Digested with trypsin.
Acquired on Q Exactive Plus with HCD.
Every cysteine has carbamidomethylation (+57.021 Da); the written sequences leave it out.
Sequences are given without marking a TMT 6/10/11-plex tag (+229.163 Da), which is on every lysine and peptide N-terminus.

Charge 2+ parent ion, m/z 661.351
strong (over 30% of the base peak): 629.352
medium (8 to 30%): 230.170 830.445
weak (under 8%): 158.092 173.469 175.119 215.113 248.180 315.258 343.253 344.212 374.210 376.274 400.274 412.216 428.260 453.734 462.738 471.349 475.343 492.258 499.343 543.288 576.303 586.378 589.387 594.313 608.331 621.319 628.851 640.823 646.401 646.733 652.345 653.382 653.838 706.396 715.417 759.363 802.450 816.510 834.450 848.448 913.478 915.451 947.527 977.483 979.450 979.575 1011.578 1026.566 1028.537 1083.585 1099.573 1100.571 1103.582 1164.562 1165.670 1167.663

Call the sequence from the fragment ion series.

The precursor has m/z 661.351 and charge 2+, which gives a neutral mass of 1320.687 Da.

From the C-terminus, the y series, with water plus one proton (19.018) as its origin:
y1 175.119: +156.101 = R
y? 492.258: +317.139 = a gap that may be M + W (this step gives no order)
y? 979.450: +487.192 = a stretch of undetermined residues
Intact peptide (MH+) less the final y ion: 342.24 = L/I with the terminal +229.16

b series from the N-terminal end, starting value H+ (1.007):
b1 343.253: +342.246 = L/I with the terminal +229.16
b2 400.274: +57.021 = G
b3 499.343: +99.069 = V
b4 586.378: +87.035 = S
b5 715.417: +129.039 = E
b6 830.445: +115.028 = D
b7 977.483: +147.038 = M(+15.99)
Beyond the last b ion, up to the whole peptide (MH+, less water): 326.20 = a stretch of undetermined residues

The complement of y 175.119 lies 170.10 from b 977.483: a gap that may be A + V, or G + L/I (this step gives no order)

Combined: LGVSEDM(+15.99)(170.10 Da)R. These steps give only the mass of each gap. Any L could be I.

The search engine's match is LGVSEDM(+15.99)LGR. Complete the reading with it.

LG weighs 170.106, for the gap of 170.10.
Calculated mass 1320.691 Da; observed 1320.687 Da.

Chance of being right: 0.99
Labelled peaks: y1 175.119 | y4 492.258 | y9 979.450 | b1 343.253 | b2 400.274 | b3 499.343 | b4 586.378 | b5 715.417 | b6 830.445 | b7 977.483 | y1-NH3 158.092 | y2-NH3 215.113 | y4-CH4SO 428.260 | y5-CH4SO 543.288 | y7-CH4SO 759.363 | y9-CH4SO 915.451 | b7-CH4SO 913.478 | b8-CH4SO 1026.566 | b9-CH4SO 1083.585 | a1 315.258 | a3 471.349 | a6 802.450 | precursor-CH4SO²⁺ 629.352 | precursor-H2O²⁺ 652.345 | cleaved tag 230.170